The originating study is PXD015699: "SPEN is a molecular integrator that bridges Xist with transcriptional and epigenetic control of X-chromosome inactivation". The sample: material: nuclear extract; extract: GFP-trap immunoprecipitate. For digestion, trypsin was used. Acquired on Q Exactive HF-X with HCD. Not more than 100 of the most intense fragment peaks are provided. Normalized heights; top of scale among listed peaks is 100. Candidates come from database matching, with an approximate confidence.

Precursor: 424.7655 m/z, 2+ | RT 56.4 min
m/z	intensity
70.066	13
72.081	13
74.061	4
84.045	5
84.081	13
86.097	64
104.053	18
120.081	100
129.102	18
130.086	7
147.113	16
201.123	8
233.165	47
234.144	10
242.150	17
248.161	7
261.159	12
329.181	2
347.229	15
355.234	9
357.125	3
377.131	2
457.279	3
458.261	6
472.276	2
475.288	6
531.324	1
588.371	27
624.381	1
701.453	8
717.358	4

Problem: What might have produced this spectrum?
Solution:
* FLIQLSK 0.98

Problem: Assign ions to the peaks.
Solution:
mz,ion
84.045,imm Q-NH3
84.081,imm K-NH3
86.097,imm L/I
120.081,imm F
129.102,y1-H2O+
130.086,y1-NH3+
147.113,y1+
201.123,internal LS
233.165,a2+
234.144,y2+
242.150,internal IQ
261.159,b2+
329.181,internal QLS
347.229,y3+
355.234,internal LIQ
457.279,y4-H2O+
458.261,y4-NH3+
475.288,y4+
588.371,y5+
701.453,y6+